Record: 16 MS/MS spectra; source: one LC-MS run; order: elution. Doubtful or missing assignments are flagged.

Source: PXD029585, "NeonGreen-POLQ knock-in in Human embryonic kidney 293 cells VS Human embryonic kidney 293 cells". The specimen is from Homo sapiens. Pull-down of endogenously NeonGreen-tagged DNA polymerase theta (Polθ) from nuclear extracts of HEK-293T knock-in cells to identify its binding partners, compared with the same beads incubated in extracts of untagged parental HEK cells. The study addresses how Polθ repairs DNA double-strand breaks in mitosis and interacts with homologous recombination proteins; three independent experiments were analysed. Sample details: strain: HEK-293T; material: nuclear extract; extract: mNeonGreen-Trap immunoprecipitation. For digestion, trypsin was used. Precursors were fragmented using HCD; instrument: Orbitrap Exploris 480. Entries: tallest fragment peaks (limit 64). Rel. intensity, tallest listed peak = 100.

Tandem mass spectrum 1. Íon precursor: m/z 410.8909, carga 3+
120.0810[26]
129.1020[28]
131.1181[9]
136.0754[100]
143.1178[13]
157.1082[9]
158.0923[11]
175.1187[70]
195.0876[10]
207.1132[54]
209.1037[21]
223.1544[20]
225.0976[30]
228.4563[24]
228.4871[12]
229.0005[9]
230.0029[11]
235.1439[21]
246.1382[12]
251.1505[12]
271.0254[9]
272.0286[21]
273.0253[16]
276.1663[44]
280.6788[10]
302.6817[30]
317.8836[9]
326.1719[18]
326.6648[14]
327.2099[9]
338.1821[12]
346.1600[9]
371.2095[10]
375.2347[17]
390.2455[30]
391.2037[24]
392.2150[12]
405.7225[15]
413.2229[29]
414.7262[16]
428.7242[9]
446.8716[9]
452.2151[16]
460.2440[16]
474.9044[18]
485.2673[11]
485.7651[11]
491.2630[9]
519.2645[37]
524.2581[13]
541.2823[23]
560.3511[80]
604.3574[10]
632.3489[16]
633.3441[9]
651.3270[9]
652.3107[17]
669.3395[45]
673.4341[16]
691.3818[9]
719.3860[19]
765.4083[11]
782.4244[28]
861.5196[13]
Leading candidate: RQQQQLSSQK (0.80); none of these (0.20)
Measured neutral mass: 1229.651 Da
Peak annotations: 129.10 [y1-H2O], 207.11 [b3 2+], 326.17 [b5-H2O 2+], 326.66 [b5-NH3 2+], 413.22 [b3], 524.26 [b4-NH3], 541.28 [b4], 651.33 [b5-H2O], 652.31 [b5-NH3], 669.34 [b5], 782.42 [b6]

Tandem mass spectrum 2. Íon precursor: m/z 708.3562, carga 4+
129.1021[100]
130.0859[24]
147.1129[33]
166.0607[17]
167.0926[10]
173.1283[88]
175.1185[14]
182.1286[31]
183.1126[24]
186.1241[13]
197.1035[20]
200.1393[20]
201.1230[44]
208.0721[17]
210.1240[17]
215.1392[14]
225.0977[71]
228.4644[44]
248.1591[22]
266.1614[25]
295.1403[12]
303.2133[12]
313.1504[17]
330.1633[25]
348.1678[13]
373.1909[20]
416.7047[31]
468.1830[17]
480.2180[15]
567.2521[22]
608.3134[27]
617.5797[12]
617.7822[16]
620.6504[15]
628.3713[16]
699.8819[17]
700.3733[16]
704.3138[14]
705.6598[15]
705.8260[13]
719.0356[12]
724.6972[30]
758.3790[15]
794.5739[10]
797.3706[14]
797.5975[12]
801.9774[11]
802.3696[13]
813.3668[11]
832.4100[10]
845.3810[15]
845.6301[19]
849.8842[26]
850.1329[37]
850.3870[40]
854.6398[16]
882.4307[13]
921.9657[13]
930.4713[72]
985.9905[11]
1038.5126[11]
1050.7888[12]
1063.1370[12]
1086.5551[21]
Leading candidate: SLELDTPSQPVNNHHAHSHTPVEKR (0.90)
Chemical formula: C120H188N40O40 | Precursor mass error: +1.8 ppm | Explained intensity: 29% | Measured neutral mass: 2829.396 Da
Peak annotations: 173.13 [a2], 175.12 [y1], 183.11 [b2-H2O], 201.12 [b2], 295.14 [internal PSQ-H2O], 303.21 [y2], 313.15 [internal PSQ], 330.16 [b3], 620.65 [y16 3+], 628.37 [y5], 724.70 [y19 3+], 758.38 [y20 3+], 832.41 [y14 2+], 921.97 [y16-NH3 2+], 930.47 [y16 2+], 985.99 [y17-NH3 2+]

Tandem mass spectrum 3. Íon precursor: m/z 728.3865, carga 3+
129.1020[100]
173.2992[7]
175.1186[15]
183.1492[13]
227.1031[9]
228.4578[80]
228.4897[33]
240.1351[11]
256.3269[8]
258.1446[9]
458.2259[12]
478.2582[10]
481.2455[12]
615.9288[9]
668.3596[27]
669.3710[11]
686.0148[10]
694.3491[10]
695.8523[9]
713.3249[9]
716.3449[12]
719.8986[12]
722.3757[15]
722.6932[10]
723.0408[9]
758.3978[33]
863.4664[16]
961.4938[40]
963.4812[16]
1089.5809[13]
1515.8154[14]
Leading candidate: KEAEPIPETVKPEEKETTK (0.90)
Chemical formula: C95H159N23O35 | Precursor mass error: +0.4 ppm | Explained intensity: 50% | Measured neutral mass: 2182.138 Da
Peak annotations: 129.10 [y1-H2O], 240.14 [b2-H2O], 258.14 [b2], 458.23 [b4], 478.26 [y4], 481.25 [y8 2+], 668.36 [b6], 722.38 [precursor-H2O 3+], 758.40 [y13 2+], 863.47 [y15 2+], 961.49 [y8], 1089.58 [y9]

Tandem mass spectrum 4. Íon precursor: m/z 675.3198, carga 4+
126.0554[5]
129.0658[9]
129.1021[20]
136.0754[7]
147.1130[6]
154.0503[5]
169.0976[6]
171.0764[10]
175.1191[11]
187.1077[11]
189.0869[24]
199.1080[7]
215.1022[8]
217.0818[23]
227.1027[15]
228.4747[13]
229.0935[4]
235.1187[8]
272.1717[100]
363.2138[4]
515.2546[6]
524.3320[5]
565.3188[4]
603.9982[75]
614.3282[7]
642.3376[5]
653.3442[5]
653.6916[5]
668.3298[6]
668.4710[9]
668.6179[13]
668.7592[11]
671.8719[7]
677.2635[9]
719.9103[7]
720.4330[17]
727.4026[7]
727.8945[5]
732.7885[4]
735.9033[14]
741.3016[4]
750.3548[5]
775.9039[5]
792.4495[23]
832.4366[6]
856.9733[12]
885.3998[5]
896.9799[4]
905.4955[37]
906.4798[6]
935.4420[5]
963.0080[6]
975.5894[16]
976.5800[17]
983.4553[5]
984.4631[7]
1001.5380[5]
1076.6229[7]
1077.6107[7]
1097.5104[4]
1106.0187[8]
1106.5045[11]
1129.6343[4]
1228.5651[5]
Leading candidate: SESGTDLREHSPSESEKEVVGADPR (0.60); none of these (0.40)
Measured neutral mass: 2697.250 Da
Peak annotations: 175.12 [y1], 189.09 [a2], 217.08 [b2], 272.17 [y2], 515.25 [y5], 614.33 [y6]

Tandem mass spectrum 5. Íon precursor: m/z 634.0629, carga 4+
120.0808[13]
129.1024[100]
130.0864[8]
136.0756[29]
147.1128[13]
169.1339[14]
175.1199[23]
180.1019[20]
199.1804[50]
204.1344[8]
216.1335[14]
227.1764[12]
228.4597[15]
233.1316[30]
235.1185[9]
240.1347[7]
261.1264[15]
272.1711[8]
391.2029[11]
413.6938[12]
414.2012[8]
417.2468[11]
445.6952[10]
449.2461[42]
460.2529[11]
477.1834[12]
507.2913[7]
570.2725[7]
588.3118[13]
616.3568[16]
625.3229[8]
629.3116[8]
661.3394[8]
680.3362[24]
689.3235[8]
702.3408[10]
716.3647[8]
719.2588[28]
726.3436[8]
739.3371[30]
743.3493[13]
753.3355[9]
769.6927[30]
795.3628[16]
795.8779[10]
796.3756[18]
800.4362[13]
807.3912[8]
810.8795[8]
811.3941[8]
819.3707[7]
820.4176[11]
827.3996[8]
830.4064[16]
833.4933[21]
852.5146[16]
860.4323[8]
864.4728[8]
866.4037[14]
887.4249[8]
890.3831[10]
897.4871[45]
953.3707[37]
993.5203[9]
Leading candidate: VKFMKSKPGAAM(+15.99)VEM(+15.99)ADGYAVDR (0.25); VKFM(+15.99)KSKPGAAMVEM(+15.99)ADGYAVDR (0.20); VKFM(+15.99)KSKPGAAM(+15.99)VEMADGYAVDR (0.15); none of these (0.40)
The doubt is over which residue is modified.
Measured neutral mass: 2532.222 Da
Peak annotations (top candidate): 120.08 [immonium F], 136.08 [immonium Y], 175.12 [y1], 460.25 [y4], 616.36 [b5-H2O], 680.34 [y6], 795.36 [y7], 866.40 [y8]
Another precursor seems to contribute: M(+15.99)LNTNYHLPPSPKPM(+15.99)K/3 at m/z 633.99, with 147.11 [y1], 261.13 [b2], 391.20 [y3], 800.44 [y7], 890.38 [b7], 897.49 [y8]

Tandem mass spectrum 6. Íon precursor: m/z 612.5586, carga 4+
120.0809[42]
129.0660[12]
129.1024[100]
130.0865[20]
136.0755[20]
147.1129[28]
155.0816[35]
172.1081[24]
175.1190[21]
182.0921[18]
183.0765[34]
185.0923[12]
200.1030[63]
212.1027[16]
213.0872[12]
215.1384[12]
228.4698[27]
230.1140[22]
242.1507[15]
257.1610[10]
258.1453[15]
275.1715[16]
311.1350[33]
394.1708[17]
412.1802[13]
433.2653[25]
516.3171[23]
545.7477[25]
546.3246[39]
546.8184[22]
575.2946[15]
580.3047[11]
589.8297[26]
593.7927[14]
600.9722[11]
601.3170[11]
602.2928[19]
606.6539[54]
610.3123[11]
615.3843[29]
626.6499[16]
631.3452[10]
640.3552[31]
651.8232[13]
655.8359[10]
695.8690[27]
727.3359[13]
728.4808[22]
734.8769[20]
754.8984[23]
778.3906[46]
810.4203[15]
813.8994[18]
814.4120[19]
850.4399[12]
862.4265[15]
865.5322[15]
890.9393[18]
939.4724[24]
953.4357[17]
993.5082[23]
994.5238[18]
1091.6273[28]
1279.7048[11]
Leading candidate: AQLQEPGPASGTESAHFLRAHSR (0.90)
Chemical formula: C104H163N35O34 | Precursor mass error: -2.0 ppm | Explained intensity: 28% | Measured neutral mass: 2446.205 Da
Peak annotations: 120.08 [immonium F], 172.11 [a2], 175.12 [y1], 182.09 [b2-H2O], 183.08 [b2-NH3], 200.10 [b2], 412.18 [internal QEPG], 575.29 [y16 3+], 626.65 [y18 3+], 655.84 [y11 2+], 734.88 [y13 2+], 778.39 [y14 2+], 813.90 [y15 2+], 862.43 [y16 2+], 890.94 [y17 2+], 939.47 [y18 2+]
Another precursor seems to contribute: QAQTQTSPEHLVLQQK/3 at m/z 612.66, with 147.11 [y1], 275.17 [y2], 516.32 [y4], 615.38 [y5], 1091.63 [y9], 1279.70 [y11]

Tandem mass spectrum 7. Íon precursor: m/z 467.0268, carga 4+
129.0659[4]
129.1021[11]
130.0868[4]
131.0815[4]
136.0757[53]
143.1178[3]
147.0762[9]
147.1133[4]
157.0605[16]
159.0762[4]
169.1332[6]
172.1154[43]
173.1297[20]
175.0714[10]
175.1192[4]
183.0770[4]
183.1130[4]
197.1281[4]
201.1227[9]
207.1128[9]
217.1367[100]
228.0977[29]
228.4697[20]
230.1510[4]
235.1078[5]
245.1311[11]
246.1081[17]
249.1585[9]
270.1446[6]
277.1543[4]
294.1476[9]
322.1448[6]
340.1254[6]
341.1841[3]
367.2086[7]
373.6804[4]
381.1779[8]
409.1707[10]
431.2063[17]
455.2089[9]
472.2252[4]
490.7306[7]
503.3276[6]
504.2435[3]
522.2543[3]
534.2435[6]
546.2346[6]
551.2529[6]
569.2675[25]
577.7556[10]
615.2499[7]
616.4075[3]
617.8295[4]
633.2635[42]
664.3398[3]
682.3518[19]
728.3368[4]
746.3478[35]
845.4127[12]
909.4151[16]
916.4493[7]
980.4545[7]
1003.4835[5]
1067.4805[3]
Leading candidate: SLPVEEQPKQIIVTRK (0.90)
Chemical formula: C83H145N23O25 | Precursor mass error: -0.1 ppm | Explained intensity: 8% | Measured neutral mass: 1864.078 Da
Peak annotations: 129.10 [y1-H2O], 130.09 [y1-NH3], 147.11 [y1], 173.13 [a2], 183.11 [b2-H2O], 201.12 [b2], 503.33 [y4], 616.41 [y5]
Another precursor seems to contribute: MLSSAYISDHM(+15.99)K/3 at m/z 466.88, with 245.13 [b2], 294.15 [y2], 431.21 [y3], 546.23 [y4], 633.26 [y5], 746.35 [y6], 909.42 [y7], 980.45 [y8], 1067.48 [y9]

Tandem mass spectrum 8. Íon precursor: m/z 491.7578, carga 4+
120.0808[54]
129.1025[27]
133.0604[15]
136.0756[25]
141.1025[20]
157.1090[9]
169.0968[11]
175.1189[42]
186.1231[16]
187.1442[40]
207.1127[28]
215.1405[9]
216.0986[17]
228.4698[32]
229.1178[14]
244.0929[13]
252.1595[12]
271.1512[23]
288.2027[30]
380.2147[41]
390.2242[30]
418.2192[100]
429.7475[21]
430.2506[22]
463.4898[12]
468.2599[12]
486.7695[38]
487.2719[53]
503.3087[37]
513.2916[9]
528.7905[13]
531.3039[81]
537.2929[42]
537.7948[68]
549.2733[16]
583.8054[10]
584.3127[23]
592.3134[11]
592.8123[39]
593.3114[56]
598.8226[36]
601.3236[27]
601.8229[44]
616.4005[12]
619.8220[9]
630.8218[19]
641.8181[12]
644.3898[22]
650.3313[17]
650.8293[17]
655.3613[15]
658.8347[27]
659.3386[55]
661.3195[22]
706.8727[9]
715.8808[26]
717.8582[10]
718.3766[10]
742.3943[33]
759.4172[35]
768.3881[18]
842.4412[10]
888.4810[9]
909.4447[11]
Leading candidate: LPAFTLSHLESHRDGQR (0.90)
Chemical formula: C85H134N28O26 | Precursor mass error: -0.2 ppm | Explained intensity: 13% | Measured neutral mass: 1963.002 Da
Peak annotations: 120.08 [immonium F], 157.11 [y1-H2O], 175.12 [y1], 463.49 [y16 4+], 549.27 [y9 2+], 598.82 [b11 2+], 661.32 [y11 2+], 717.86 [y12 2+], 768.39 [y6]
Another precursor seems to contribute: RNFILDQTNVSAAAQRR/4 at m/z 490.77, with 271.15 [b2], 418.22 [b3], 531.30 [b4], 644.39 [b5], 759.42 [b6]

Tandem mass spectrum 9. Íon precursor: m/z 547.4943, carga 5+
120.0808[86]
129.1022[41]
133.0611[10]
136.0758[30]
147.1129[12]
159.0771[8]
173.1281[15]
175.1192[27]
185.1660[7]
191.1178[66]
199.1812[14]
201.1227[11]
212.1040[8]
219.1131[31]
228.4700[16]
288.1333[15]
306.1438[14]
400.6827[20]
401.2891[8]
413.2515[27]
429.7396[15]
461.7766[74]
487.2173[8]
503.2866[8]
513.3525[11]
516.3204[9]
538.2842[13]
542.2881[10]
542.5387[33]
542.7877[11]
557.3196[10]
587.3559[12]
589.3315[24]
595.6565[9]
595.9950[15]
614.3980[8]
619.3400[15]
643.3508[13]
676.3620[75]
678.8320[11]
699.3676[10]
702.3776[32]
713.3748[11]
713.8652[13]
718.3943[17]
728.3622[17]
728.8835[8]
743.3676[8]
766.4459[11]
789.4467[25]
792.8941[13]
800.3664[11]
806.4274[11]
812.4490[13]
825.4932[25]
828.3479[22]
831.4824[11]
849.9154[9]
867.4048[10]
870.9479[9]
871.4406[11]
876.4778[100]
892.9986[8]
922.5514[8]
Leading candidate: VSFGGHLRPELFDENLPPNTPLKR (0.90)
Chemical formula: C124H193N35O35 | Precursor mass error: -1.7 ppm | Explained intensity: 23% | Measured neutral mass: 2732.435 Da
Peak annotations: 120.08 [immonium F], 175.12 [y1], 413.25 [y7 2+], 461.78 [y8 2+], 513.35 [y4], 614.40 [y5], 792.89 [b14 2+], 825.49 [y7], 849.92 [b15 2+], 922.55 [y8]

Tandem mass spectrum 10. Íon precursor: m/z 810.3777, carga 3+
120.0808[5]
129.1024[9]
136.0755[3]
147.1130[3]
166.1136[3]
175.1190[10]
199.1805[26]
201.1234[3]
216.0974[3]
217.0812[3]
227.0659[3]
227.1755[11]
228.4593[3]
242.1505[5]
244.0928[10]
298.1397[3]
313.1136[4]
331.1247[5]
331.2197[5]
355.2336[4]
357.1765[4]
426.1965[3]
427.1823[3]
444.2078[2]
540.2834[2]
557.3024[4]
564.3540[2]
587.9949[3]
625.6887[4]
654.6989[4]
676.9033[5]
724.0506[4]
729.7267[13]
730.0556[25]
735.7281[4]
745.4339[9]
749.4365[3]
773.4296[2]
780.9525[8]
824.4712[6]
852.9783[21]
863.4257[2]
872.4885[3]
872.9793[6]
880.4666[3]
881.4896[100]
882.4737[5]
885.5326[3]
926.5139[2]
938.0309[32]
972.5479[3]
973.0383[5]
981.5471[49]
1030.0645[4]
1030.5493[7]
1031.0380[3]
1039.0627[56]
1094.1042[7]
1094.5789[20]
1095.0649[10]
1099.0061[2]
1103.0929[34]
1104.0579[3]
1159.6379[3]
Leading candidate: LLSHLGQMGQDEMQRLENDNT (0.60); none of these (0.40)
Measured neutral mass: 2428.111 Da
Peak annotations: 199.18 [a2], 216.10 [y2-H2O], 217.08 [y2-NH3], 227.18 [b2], 331.12 [y3-H2O], 564.35 [b5], 749.44 [b7], 880.47 [b8]

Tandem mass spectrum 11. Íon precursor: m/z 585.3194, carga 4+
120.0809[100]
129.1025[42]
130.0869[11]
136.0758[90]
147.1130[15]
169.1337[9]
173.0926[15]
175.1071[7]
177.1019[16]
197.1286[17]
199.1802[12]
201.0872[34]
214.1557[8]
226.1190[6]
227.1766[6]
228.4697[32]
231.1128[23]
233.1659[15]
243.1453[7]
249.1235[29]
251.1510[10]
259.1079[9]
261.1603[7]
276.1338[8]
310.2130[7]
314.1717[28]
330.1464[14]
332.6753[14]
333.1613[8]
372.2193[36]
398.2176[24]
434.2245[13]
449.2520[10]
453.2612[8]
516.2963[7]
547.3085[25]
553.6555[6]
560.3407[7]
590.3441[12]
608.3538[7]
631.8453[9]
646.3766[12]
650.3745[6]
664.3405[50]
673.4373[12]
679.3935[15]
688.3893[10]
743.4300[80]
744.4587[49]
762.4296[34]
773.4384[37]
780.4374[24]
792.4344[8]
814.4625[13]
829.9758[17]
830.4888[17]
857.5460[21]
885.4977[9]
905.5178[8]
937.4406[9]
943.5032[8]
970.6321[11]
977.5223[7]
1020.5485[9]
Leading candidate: EFAGFQIGLLNKDLKPQTYR (0.90)
Chemical formula: C108H168N28O30 | Precursor mass error: +0.2 ppm | Explained intensity: 35% | Measured neutral mass: 2337.248 Da
Peak annotations: 120.08 [immonium F], 136.08 [immonium Y], 249.12 [a2], 259.11 [b2-H2O], 276.13 [internal FAG], 330.15 [b3-H2O], 332.68 [y5 2+], 453.26 [y7 2+], 553.66 [y14 3+], 631.85 [y10 2+], 664.34 [y5], 688.39 [y11 2+], 773.44 [y13 2+], 792.43 [y6], 829.98 [y14 2+], 885.50 [y15-NH3 2+], 905.52 [y7], 1020.55 [y8]

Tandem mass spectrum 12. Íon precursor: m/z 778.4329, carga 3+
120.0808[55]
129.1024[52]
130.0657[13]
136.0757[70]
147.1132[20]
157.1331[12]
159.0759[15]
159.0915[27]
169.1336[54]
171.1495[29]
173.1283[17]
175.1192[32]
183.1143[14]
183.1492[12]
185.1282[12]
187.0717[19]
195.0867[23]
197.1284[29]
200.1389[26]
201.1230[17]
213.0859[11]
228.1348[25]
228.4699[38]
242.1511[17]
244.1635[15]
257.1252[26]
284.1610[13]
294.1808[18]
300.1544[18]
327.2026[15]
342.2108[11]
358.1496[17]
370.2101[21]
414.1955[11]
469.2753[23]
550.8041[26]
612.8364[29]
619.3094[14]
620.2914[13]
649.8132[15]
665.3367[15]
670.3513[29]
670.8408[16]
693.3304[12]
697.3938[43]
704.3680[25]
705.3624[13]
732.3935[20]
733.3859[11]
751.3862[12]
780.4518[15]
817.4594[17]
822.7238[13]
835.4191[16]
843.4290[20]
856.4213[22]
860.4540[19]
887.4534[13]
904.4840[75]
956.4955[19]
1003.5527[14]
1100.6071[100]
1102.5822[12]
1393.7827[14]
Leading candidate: AANIVIQTEPPVPVSINSNITR (0.90)
Chemical formula: C102H173N29O33 | Precursor mass error: +0.8 ppm | Explained intensity: 33% | Measured neutral mass: 2332.277 Da
Peak annotations: 175.12 [y1], 257.13 [b3], 284.16 [internal PVS], 294.18 [internal PPV], 327.20 [internal NIV], 342.21 [a4], 370.21 [b4], 469.28 [b5], 550.80 [y10 2+], 697.39 [y13 2+], 704.37 [y6], 817.46 [y7], 887.45 [y8-NH3], 904.48 [y8], 1003.55 [y9], 1100.61 [y10], 1393.78 [y13]

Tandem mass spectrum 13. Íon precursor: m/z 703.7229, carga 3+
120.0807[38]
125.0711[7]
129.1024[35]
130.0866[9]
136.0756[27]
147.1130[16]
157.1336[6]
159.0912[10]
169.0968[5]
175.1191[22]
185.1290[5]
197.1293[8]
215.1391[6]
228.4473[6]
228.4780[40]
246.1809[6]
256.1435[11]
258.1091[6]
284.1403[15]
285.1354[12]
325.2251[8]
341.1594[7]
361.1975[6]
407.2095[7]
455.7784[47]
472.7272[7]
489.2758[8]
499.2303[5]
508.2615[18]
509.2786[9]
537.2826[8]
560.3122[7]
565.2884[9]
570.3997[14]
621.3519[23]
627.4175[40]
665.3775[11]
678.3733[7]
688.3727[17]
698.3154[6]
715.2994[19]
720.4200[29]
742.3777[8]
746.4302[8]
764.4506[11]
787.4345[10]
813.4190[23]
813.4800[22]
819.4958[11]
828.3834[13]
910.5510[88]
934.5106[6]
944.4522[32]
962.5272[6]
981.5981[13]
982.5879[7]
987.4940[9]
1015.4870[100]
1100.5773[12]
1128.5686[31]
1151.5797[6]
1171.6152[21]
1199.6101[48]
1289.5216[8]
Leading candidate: (+42.01)-TAELREAMALAPWGPVKVK (0.99)
Chemical formula: C96H157N25O26S | Precursor mass error: +0.8 ppm | Explained intensity: 60% | Measured neutral mass: 2108.147 Da
Peak annotations: 129.10 [y1-H2O], 130.09 [y1-NH3], 147.11 [y1], 157.13 [internal AL-CO], 159.09 [immonium W], 169.10 [internal AP], 185.13 [internal AL], 197.13 [internal PV], 246.18 [y2], 256.14 [internal PW-CO], 284.14 [internal PW], 325.23 [internal PVK], 341.16 [internal PWG], 407.21 [b7 2+], 455.78 [y8 2+], 472.73 [b8 2+], 537.28 [internal PWGPV], 570.40 [y5], 627.42 [y6], 665.38 [internal PWGPVK], 742.38 [b6], 813.42 [b7], 910.55 [y8], 944.45 [b8], 981.60 [y9], 987.49 [a9], 1015.49 [b9], 1100.58 [a10], 1128.57 [b10], 1171.62 [a11], 1199.61 [b11]

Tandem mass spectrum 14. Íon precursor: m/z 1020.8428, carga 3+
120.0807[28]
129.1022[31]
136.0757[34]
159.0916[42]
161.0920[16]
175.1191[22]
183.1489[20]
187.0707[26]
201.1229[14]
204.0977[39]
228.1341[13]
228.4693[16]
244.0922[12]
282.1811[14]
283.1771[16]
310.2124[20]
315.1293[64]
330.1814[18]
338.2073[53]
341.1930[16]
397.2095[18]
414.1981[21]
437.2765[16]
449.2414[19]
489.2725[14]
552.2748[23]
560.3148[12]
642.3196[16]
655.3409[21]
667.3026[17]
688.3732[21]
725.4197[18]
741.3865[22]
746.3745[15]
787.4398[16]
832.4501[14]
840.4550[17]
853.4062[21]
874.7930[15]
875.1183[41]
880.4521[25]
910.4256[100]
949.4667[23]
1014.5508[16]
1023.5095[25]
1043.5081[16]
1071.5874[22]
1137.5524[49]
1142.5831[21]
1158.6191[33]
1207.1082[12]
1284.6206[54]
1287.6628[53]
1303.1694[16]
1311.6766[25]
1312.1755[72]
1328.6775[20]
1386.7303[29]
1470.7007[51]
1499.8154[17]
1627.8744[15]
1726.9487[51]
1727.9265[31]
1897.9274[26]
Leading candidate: VTFTPGKTPVDGQYVWFNIGSVDTFER (0.99)
Chemical formula: C142H206N34O42 | Precursor mass error: +1.2 ppm | Explained intensity: 34% | Measured neutral mass: 3059.507 Da
Peak annotations: 120.08 [immonium F], 136.08 [immonium Y], 159.09 [immonium W], 175.12 [y1], 201.12 [b2], 283.18 [internal PGK], 330.18 [b3-H2O], 449.24 [b4], 552.27 [y4], 667.30 [y5], 746.37 [b14 2+], 832.45 [b8], 853.41 [y7], 910.43 [y8], 1023.51 [y9], 1137.55 [y10], 1284.62 [y11], 1328.68 [b13], 1470.70 [y12]

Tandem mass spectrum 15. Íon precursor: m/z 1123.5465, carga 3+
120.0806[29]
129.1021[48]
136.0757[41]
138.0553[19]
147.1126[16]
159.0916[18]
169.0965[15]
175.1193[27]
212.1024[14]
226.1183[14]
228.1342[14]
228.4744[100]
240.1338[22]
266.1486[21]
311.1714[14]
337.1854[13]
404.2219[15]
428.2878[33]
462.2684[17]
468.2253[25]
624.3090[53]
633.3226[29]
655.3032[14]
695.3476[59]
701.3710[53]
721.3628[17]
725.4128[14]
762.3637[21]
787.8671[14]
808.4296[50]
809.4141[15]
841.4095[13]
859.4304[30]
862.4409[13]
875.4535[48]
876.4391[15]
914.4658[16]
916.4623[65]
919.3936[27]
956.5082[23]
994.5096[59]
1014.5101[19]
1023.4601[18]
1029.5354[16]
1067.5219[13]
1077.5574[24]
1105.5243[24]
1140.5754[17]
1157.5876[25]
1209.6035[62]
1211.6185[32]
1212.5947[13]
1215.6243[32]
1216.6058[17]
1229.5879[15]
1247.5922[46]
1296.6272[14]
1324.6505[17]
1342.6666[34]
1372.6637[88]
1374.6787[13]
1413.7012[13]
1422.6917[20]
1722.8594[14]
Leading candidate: LEKEFDLPPAAMPNTENVYSQWLAGYAASR (0.90)
Chemical formula: C152H226N38O47S | Precursor mass error: -0.2 ppm | Explained intensity: 51% | Measured neutral mass: 3367.618 Da
Peak annotations: 120.08 [immonium F], 136.08 [immonium Y], 159.09 [immonium W], 169.10 [internal PA], 175.12 [y1], 212.10 [internal PN], 240.13 [internal PAA], 266.15 [internal PPA], 337.19 [internal PPAA], 404.22 [y4], 468.23 [internal PPAAM], 624.31 [y6], 655.30 [internal PNTENV], 695.35 [y7], 762.36 [b6], 808.43 [y8], 875.45 [b7], 994.51 [y9], 1105.52 [y10-NH3], 1140.58 [b10], 1209.60 [y11], 1211.62 [b11], 1247.59 [y23 2+], 1324.65 [b12-H2O], 1342.67 [b12], 1372.66 [y12], 1422.69 [b13-NH3]

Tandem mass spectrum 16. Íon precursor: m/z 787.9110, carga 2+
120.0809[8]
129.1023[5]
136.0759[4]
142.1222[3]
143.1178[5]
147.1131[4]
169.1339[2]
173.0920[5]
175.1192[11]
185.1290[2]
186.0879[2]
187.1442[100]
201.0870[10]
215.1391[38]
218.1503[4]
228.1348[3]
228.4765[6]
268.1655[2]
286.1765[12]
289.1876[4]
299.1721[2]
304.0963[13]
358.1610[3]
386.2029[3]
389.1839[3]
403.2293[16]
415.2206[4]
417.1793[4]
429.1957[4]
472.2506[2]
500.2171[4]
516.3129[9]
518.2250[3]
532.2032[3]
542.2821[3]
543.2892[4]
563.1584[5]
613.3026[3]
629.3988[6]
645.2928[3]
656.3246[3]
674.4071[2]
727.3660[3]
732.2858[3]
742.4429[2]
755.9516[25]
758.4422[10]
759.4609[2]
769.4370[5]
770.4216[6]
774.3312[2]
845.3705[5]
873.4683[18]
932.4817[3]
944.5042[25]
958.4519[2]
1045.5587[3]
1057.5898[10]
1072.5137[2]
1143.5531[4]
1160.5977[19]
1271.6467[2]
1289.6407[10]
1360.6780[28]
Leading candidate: TIAECLADELINAAK (0.99)
Chemical formula: C67H115N17O24S | Precursor mass error: +3.4 ppm | Explained intensity: 74% | Measured neutral mass: 1573.807 Da
Peak annotations: 129.10 [y1-H2O], 147.11 [y1], 173.09 [internal AE-CO], 185.13 [internal IA], 186.09 [internal NA], 187.14 [a2], 201.09 [internal AE], 215.14 [b2], 218.15 [y2], 228.13 [internal IN], 268.17 [b3-H2O], 286.18 [b3], 289.19 [y3], 299.17 [internal INA], 304.10 [internal AEC], 358.16 [internal DEL], 386.20 [y4-NH3], 403.23 [y4], 415.22 [b4], 417.18 [internal IAEC], 429.20 [internal LADE], 500.22 [b5-H2O], 516.31 [y5], 518.23 [b5], 613.30 [b6-H2O], 629.40 [y6], 758.44 [y7], 873.47 [y8], 944.50 [y9], 1057.59 [y10], 1160.60 [y11], 1289.64 [y12], 1360.68 [y13]